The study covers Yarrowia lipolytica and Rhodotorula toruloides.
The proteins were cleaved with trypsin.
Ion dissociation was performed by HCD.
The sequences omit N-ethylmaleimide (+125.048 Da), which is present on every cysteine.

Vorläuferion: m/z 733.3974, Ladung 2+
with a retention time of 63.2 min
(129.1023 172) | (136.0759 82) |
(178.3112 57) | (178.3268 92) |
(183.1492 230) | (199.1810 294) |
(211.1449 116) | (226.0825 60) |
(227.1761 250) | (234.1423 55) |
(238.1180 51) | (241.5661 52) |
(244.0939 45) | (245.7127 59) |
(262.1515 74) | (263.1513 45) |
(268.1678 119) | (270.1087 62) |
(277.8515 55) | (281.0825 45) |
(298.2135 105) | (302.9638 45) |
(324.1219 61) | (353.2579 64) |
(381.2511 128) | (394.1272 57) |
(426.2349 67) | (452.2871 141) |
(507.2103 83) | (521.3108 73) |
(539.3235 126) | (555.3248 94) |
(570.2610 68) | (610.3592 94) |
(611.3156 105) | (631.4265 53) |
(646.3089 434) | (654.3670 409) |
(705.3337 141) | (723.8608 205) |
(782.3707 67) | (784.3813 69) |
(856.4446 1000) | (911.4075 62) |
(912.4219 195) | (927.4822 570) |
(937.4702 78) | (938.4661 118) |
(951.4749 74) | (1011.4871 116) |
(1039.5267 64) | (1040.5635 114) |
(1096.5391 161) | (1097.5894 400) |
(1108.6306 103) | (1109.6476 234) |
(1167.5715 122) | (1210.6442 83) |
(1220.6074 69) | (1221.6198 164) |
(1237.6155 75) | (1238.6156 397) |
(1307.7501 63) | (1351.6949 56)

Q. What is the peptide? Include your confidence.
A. ASPLGLAPLPEGDTK - high

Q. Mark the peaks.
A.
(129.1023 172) [y1-H2O+] | (136.0759 82) [?] |
(178.3112 57) [?] | (178.3268 92) [?] |
(183.1492 230) [?] | (199.1810 294) [?] |
(211.1449 116) [?] | (226.0825 60) [?] |
(227.1761 250) [?] | (234.1423 55) [?] |
(238.1180 51) [b3-H2O+] | (241.5661 52) [?] |
(244.0939 45) [?] | (245.7127 59) [?] |
(262.1515 74) [?] | (263.1513 45) [?] |
(268.1678 119) [int(PLG)] | (270.1087 62) [?] |
(277.8515 55) [?] | (281.0825 45) [?] |
(298.2135 105) [?] | (302.9638 45) [?] |
(324.1219 61) [?] | (353.2579 64) [?] |
(381.2511 128) [int(PLGL)] | (394.1272 57) [?] |
(426.2349 67) [b5+] | (452.2871 141) [int(PLGLA)] |
(507.2103 83) [?] | (521.3108 73) [b6-H2O+] |
(539.3235 126) [b6+] | (555.3248 94) [?] |
(570.2610 68) [?] | (610.3592 94) [b7+] |
(611.3156 105) [?] | (631.4265 53) [?] |
(646.3089 434) [y6+] | (654.3670 409) [y13++] |
(705.3337 141) [?] | (723.8608 205) [?] |
(782.3707 67) [?] | (784.3813 69) [?] |
(856.4446 1000) [y8+] | (911.4075 62) [?] |
(912.4219 195) [?] | (927.4822 570) [y9+] |
(937.4702 78) [?] | (938.4661 118) [?] |
(951.4749 74) [?] | (1011.4871 116) [?] |
(1039.5267 64) [?] | (1040.5635 114) [y10+] |
(1096.5391 161) [?] | (1097.5894 400) [y11+] |
(1108.6306 103) [?] | (1109.6476 234) [?] |
(1167.5715 122) [?] | (1210.6442 83) [?] |
(1220.6074 69) [?] | (1221.6198 164) [?] |
(1237.6155 75) [?] | (1238.6156 397) [?] |
(1307.7501 63) [?] | (1351.6949 56) [?]

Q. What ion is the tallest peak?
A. The ion observed at m/z 856.4446 is y8+. It represents the last 8 residues (PLPEGDTK), charge 1+.